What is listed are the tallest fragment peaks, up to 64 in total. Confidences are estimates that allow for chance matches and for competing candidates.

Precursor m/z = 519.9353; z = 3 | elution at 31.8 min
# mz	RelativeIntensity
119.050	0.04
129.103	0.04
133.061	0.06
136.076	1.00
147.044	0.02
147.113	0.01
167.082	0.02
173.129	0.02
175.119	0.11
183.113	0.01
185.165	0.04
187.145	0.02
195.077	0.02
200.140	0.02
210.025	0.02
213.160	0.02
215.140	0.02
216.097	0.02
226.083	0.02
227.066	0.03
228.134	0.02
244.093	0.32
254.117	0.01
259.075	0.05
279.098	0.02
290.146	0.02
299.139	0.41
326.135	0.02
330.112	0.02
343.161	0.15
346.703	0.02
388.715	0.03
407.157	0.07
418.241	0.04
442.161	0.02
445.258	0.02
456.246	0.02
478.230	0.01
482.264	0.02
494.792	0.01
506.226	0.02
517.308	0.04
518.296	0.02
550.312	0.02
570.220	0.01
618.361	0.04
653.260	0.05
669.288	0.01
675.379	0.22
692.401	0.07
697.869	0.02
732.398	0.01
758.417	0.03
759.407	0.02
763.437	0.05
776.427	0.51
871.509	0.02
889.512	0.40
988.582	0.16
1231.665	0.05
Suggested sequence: YYDQVITGTVKDR, 99%
Modified residues: none | Bonds covered: 12 of 12 | Protein: Serine aminopeptidase S33 domain-containing protein (SMACR_06635, A0A8S8ZP31) | Taxon: Sordaria macrospora | Precursor neutral mass: 1556.784 Da
Ions assigned:
y1	175.119
y2	290.146
y3	418.241
y4	517.308
y5	618.361
y6	675.379
y7	776.427
y7^2	388.715
y8	889.512
y8^2	445.258
y9	988.582
y9^2	494.792
y11	1231.665
y12^2	697.869
b3	442.161
b4	570.220
b5	669.288
y7-H2O	758.417
y7-NH3	759.407
y10-NH3^2	550.312
a2	299.139
int VI-CO	185.165
int IT-CO	187.145
int QV-CO	200.140
int VI	213.160
int IT	215.140
int DQ-CO	216.097
int QV	228.134
int DQ	244.093
int YD	279.098
int DQV	343.161
int YDQ	407.157
int DQVI	456.246
int YDQV	506.226
imm Y	136.076

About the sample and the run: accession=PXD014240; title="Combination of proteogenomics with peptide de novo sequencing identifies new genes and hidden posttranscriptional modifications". In terms of species, the sample is from Sordaria macrospora. Sample conditions: strain: R19027 (wild type); genotype: wild type; genome: PRJNA391581; material: mycelium; time: 7 days; medium: BMM liquid medium; method: trypsin digestion, pH 8. The digesting enzyme was trypsin.